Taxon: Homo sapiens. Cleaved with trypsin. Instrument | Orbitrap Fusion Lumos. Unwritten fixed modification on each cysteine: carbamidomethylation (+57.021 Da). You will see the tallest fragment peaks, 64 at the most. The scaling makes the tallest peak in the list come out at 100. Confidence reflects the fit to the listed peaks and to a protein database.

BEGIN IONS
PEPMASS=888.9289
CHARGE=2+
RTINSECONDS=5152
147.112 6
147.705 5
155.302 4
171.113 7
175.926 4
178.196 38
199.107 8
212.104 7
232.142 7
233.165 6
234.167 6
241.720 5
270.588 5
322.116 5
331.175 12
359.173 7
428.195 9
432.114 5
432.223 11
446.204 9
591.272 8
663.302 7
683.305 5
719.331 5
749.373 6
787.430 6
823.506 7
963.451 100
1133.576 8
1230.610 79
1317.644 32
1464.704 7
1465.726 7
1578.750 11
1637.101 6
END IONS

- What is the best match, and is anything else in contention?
  #1 TPGGFSPGIPFQTEEGR, confident, 99%

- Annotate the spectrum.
  y2 232.142
y5 591.272
y6 719.331
y8 963.451
y11 1230.610
y12 1317.644
y13 1464.704
y15 1578.750
b2 199.107
b8-H2O 683.305
a2 171.113
PGG internal 212.104
PGGF internal 359.173
PGGFS internal 446.204